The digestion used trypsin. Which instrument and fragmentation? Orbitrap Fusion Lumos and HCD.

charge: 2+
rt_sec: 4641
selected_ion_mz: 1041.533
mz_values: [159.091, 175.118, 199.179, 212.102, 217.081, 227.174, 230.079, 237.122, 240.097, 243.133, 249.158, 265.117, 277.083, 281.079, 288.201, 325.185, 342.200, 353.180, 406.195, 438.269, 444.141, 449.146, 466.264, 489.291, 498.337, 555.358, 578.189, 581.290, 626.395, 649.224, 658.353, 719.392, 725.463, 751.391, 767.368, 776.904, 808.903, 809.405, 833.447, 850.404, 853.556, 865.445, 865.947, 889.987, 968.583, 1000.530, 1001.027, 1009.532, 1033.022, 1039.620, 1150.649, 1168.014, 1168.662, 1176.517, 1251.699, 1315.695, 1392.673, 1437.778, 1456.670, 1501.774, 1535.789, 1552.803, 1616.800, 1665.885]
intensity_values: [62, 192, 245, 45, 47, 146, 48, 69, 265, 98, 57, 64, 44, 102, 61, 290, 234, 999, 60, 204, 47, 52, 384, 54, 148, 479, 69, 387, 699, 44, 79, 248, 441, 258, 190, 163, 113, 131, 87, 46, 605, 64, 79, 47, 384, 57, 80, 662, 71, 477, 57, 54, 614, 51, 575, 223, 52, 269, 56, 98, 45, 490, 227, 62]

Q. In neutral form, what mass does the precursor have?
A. Take the m/z, subtract 1.00728, multiply what remains by 2, and you get 2081.051 Da.

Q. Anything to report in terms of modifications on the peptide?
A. Yes. On the peptide: cyclisation to pyroglutamate on the N-terminus and oxidation on M7.

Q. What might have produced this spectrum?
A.
* [Gln->pyro-Glu]-QQLIDWM[Oxidation]EADKVAGPLLR, probability 0.99

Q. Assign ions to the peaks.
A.
| m/z | ion |
|---|---|
| 353.180 | b(3) |
| 626.395 | y(6) |
| 1009.532 | precursor-CH4SO^2 |
| 1168.662 | y(11) |
| 853.556 | y(8) |
| 1251.699 | y(12)-CH4SO |
| 1552.803 | y(14)-CH4SO |
| 555.358 | y(5) |
| 1039.620 | y(10) |
| 725.463 | y(7) |
| 581.290 | b(5) |
| 968.583 | y(9) |
| 466.264 | b(4) |
| 325.185 | a(3) |
| 1437.778 | y(13)-CH4SO |
| 240.097 | b(2) |
| 751.391 | y(13)^2 |
| 719.392 | y(13)-CH4SO^2 |
| 199.179 | int(LI-CO) |
| 342.200 | int(LID) |
| 1616.800 | y(14) |
| 1315.695 | y(12) |
| 438.269 | a(4) |
| 175.118 | y(1) |
| 767.368 | b(6) |
| 776.904 | y(14)-CH4SO^2 |
| 498.337 | y(4) |
| 227.174 | int(LI) |
| 809.405 | y(14)^2 13C |
| 808.903 | y(14)^2 |
| 1501.774 | y(13) |
| 833.447 | y(15)-CH4SO^2 |
| 865.947 | y(15)^2 13C |
| 658.353 | y(12)^2 |
| 1033.022 | precursor-NH3^2 |
| 578.189 | int(DWM[Oxidation]E) |
| 865.445 | y(15)^2 |
| 159.091 | W immonium |
| 1665.885 | y(15)-CH4SO |
| 288.201 | y(2) |
| 1150.649 | y(11)-H2O |
| 1456.670 | b(12) |
| 1392.673 | b(12)-CH4SO |
| 449.146 | int(DWM[Oxidation]) |
| 850.404 | b(7)-CH4SO |
| 212.102 | a(2) |
| 277.083 | int(M[Oxidation]E) |